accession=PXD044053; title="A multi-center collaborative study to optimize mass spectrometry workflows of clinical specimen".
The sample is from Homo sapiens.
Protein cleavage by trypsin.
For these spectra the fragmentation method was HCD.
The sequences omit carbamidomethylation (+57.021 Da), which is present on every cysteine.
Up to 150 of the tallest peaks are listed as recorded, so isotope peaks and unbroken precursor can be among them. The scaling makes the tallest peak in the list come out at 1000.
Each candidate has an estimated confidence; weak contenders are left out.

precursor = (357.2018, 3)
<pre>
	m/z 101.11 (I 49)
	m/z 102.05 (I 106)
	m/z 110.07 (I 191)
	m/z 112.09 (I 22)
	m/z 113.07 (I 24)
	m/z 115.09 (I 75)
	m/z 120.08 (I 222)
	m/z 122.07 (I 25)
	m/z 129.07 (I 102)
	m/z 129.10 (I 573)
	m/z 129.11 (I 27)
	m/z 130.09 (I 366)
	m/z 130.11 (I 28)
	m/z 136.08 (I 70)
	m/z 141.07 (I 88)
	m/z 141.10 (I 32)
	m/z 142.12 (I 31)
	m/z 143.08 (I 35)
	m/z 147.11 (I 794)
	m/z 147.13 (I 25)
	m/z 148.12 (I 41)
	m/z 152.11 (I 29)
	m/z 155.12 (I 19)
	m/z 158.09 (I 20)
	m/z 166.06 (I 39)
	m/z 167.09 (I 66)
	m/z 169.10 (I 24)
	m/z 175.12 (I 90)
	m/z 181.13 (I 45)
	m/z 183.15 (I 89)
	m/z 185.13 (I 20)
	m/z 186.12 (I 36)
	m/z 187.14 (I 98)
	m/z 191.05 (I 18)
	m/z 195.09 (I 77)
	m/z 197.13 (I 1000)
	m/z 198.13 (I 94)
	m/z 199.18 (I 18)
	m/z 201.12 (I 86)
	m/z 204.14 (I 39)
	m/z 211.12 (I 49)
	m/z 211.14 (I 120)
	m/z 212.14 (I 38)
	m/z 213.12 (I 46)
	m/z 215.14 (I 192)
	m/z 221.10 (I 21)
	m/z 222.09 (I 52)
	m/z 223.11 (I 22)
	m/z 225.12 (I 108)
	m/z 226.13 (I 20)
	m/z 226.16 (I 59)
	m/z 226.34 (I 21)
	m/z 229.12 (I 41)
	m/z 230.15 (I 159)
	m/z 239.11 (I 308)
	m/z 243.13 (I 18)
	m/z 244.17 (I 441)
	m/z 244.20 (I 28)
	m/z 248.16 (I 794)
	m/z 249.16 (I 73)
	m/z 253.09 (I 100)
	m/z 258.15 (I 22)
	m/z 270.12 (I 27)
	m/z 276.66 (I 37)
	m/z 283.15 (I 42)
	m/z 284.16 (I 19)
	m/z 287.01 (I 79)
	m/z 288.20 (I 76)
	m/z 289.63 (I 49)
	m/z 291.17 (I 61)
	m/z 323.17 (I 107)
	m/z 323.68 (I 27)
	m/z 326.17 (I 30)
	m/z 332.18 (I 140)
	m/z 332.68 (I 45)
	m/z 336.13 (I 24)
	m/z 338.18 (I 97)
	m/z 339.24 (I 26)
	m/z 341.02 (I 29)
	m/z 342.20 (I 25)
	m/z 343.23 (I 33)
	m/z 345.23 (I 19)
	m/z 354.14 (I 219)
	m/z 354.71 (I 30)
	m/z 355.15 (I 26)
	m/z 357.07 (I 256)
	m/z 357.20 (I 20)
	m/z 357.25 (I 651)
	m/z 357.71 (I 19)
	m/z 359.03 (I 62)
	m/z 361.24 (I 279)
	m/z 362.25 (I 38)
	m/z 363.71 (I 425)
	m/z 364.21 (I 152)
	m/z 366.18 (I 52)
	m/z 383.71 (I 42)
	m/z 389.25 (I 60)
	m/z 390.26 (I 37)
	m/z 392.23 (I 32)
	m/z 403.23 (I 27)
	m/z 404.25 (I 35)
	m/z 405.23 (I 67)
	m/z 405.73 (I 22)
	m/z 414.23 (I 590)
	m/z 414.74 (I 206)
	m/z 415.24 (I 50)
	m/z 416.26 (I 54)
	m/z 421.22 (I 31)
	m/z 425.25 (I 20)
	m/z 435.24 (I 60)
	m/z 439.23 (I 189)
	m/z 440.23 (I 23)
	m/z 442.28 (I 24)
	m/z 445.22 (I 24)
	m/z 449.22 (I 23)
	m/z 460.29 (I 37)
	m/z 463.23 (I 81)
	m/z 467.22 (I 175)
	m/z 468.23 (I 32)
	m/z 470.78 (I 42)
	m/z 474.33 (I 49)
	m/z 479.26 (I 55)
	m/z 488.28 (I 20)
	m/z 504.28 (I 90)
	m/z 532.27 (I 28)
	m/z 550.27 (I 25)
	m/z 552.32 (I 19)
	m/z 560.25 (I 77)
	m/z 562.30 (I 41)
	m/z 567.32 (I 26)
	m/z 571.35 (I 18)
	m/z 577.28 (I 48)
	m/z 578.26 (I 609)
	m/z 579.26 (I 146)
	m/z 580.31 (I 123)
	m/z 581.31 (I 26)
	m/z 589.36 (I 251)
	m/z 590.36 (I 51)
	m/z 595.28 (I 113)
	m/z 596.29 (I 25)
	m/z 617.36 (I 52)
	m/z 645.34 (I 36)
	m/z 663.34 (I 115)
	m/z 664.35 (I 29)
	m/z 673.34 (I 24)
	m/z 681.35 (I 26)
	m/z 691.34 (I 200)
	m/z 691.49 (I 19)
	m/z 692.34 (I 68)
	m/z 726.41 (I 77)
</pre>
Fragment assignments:
m/z 101.11: K immonium
m/z 102.05: a1
m/z 110.07: H immonium
m/z 129.10: y1-18
m/z 130.09: y1-17
m/z 130.11: y1-18+i
m/z 147.11: y1
m/z 148.12: y1+i
m/z 181.13: y3(2+)
m/z 211.12: TH-28 internal
m/z 215.14: a2
m/z 221.10: TH-18 internal
m/z 225.12: b2-18
m/z 226.13: b2-18+i
m/z 230.15: y2-18
m/z 239.11: TH internal
m/z 243.13: b2
m/z 248.16: y2
m/z 249.16: y2+i
m/z 253.09: HD internal
m/z 289.63: b5-18(2+)
m/z 326.17: b3-18
m/z 336.13: THD-18 internal
m/z 342.20: DII internal
m/z 343.23: y3-18
m/z 354.14: THD internal
m/z 354.71: y6-18(2+)
m/z 355.15: THD internal+i
m/z 361.24: y3
m/z 362.25: y3+i
m/z 363.71: y6(2+)
m/z 364.21: y6(2+)+i
m/z 366.18: HDI internal
m/z 405.23: y7-18(2+)
m/z 405.73: y7-18(2+)+i
m/z 414.23: y7(2+)
m/z 414.74: y7(2+)+i
m/z 415.24: y7(2+)+2i
m/z 463.23: b4-18
m/z 467.22: LTHD internal
m/z 468.23: LTHD internal+i
m/z 470.78: y8(2+)
m/z 474.33: y4
m/z 479.26: HDII internal
m/z 571.35: y5-18
m/z 578.26: b5-18
m/z 579.26: b5-18+i
m/z 589.36: y5
m/z 590.36: y5+i
m/z 691.34: b6-18
m/z 692.34: b6-18+i
m/z 726.41: y6
Best candidate: ELTHDIITK (0.99)
PTMs: none
Molecular formula: C47H80N12O16
Calculated mass: 1068.5815 Da
Matched intensity: 54%
Bonds covered: 8 of 8
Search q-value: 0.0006
Protein match: Alpha-1-antitrypsin (SERPINA1, P01009)
Residues: 290-298
Precursor neutral mass: 1068.584 Da
Stretches of unproven order: none